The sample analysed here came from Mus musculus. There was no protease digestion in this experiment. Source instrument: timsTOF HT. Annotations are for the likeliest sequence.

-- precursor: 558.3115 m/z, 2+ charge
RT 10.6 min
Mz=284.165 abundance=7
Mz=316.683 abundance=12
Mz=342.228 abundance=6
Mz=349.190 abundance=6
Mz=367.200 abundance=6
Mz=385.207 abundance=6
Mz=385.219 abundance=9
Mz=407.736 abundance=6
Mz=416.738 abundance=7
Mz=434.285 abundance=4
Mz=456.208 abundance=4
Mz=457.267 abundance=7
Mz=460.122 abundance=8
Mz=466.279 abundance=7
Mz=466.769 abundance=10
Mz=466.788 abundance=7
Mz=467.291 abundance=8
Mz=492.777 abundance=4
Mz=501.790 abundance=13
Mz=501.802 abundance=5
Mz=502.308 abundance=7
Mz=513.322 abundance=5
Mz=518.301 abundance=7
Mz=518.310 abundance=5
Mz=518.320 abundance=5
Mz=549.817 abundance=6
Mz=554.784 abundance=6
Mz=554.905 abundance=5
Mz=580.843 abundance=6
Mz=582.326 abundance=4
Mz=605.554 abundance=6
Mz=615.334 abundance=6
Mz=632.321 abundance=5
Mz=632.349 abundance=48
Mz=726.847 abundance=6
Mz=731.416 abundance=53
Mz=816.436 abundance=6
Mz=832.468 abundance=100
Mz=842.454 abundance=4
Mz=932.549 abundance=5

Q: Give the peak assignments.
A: y8 832.468 | y7 731.416 | y6 632.349 | y10²⁺ 501.790 | y6²⁺ 316.683 | b3 284.165 | y8²⁺ 416.738 | y9-H2O²⁺ 457.267 | y5 518.301 | b4-H2O 367.200 | y8-H2O²⁺ 407.736 | y3-H2O 342.228 | b4 385.207 | y10-H2O²⁺ 492.777

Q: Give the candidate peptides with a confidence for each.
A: (ac)-AAVTVNSAKRG
Probability correct: 99%
Not ruled out: none close

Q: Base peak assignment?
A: The signal at m/z 832.468 corresponds to y8, namely the last 8 residues (TVNSAKRG), charge 1+.

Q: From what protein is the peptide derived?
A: 5-formyltetrahydrofolate cyclo-ligase (Mthfs, Q9D110), residues 2 to 12; it is shared, with other genes numbering 1.